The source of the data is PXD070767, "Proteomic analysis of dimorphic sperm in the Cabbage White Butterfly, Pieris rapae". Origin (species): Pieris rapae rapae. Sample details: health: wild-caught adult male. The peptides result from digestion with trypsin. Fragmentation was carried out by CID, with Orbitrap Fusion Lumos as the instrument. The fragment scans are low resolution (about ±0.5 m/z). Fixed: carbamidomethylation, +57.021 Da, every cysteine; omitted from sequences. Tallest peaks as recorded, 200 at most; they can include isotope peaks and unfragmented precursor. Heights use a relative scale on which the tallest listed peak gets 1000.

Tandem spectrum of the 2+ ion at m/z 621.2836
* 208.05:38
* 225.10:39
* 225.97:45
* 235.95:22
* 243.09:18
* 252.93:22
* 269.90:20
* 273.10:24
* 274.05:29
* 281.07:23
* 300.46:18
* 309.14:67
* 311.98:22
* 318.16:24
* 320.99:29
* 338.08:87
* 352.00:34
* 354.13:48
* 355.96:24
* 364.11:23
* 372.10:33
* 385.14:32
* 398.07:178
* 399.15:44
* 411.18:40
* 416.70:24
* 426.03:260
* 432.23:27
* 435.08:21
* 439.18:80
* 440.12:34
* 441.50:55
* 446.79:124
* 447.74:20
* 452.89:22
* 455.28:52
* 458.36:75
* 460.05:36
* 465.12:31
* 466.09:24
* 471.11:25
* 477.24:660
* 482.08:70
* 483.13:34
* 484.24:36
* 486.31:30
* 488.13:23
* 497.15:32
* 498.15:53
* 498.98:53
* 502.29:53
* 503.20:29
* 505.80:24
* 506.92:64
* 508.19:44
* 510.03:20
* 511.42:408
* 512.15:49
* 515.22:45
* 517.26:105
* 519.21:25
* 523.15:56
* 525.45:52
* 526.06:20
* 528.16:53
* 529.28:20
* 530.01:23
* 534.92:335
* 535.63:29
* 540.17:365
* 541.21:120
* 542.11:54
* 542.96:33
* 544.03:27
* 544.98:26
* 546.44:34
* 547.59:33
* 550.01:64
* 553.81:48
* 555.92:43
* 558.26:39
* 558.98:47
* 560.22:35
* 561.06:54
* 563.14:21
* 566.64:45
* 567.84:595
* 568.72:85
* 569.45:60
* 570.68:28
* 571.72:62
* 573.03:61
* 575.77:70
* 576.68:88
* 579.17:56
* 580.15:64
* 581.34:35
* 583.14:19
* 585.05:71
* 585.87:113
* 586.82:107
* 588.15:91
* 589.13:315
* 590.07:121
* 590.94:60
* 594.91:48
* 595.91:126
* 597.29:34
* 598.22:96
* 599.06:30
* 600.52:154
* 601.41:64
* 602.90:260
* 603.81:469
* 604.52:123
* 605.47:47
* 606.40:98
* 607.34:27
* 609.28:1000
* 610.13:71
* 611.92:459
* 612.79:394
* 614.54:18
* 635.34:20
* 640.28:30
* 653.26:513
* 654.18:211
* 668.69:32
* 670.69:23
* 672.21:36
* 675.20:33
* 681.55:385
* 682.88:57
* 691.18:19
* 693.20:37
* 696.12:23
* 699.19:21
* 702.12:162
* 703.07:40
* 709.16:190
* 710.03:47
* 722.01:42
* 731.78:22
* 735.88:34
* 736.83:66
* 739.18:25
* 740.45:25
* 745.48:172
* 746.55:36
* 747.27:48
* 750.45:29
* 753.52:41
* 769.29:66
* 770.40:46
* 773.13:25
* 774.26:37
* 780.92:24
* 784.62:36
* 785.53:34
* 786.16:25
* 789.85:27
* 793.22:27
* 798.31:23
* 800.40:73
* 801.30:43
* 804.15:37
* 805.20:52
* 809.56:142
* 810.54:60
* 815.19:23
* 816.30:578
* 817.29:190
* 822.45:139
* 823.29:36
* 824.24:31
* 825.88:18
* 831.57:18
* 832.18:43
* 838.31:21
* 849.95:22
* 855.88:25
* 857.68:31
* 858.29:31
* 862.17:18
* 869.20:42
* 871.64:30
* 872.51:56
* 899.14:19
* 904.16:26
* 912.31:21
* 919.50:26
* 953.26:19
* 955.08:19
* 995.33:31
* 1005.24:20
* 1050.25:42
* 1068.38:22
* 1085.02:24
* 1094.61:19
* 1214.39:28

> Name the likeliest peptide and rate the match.
1. [Acetyl]-MDHYLTTYR, probability 0.99

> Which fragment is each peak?
y7^2 (477.24), y6 (816.30), y5 (653.26), precursor-H2O^2 (611.92), y4 (540.17), y8^2 (534.92), b4 (589.13), b3 (426.03), y5 13C (654.18), y6 13C (817.29), a3 (398.07), b5 (702.12), b4 13C (590.07), y4 13C (541.21), y2 (338.08), y3 (439.18), b5 13C (703.07), y6-H2O (798.31), y8 (1068.38)

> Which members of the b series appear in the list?
b3, b4 and b5.